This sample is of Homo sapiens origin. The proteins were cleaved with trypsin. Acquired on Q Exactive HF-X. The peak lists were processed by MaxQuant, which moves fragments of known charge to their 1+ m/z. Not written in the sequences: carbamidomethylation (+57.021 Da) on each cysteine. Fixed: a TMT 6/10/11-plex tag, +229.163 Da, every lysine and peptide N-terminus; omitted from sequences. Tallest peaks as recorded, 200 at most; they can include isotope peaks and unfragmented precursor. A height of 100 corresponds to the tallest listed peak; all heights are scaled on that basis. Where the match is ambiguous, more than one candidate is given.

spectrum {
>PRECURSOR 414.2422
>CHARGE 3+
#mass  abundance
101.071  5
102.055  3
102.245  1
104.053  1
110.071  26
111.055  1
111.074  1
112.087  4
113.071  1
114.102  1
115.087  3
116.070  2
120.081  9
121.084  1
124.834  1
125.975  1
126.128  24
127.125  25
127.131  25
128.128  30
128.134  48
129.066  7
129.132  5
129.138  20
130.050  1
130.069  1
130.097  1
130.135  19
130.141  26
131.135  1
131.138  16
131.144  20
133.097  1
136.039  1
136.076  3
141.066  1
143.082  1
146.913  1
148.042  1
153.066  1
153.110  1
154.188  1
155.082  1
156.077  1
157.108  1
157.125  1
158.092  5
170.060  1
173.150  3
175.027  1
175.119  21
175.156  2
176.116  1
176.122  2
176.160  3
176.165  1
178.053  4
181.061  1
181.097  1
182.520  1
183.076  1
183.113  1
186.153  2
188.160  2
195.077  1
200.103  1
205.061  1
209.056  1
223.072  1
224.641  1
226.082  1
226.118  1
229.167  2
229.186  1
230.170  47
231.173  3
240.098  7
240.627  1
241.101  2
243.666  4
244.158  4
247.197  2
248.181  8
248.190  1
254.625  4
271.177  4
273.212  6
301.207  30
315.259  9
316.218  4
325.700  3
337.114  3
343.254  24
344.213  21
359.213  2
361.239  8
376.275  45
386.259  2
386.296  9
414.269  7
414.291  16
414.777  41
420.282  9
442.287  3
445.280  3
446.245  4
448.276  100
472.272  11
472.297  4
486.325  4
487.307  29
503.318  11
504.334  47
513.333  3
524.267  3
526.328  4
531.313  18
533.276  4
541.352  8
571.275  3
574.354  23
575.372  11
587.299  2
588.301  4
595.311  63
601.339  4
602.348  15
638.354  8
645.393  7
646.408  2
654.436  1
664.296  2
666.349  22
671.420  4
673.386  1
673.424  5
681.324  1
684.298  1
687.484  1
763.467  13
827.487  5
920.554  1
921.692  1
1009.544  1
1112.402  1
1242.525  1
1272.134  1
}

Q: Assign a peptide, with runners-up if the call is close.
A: AFM[Oxidation]AAQK (confidence 99%)

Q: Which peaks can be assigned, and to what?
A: 101.071 imm Q, 104.053 imm M, 115.087 internal-AA-CO, 120.081 imm F, 121.084 imm F iso1, 126.128 reporter, 127.125 reporter, 127.131 reporter, 128.128 reporter, 128.134 reporter, 129.132 reporter, 129.138 reporter, 130.135 reporter, 130.141 reporter, 131.135 reporter, 131.138 reporter, 131.144 reporter, 143.082 internal-AA, 200.103 internal-AQ, 230.170 tag ion, 231.173 tag ion iso1, 244.158 y2-NH3(2+), 273.212 a1, 301.207 b1, 376.275 y1, 420.282 a2, 448.276 b2, 486.325 y2-H2O, 487.307 y2-NH3, 504.334 y2, 531.313 b3-CH4SO, 575.372 y3, 595.311 b3, 602.348 b4-CH4SO, 638.354 a4, 646.408 y4, 666.349 b4, 673.386 b5-CH4SO

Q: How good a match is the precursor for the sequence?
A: Error -0.3 ppm vs. calculated m/z 414.2423.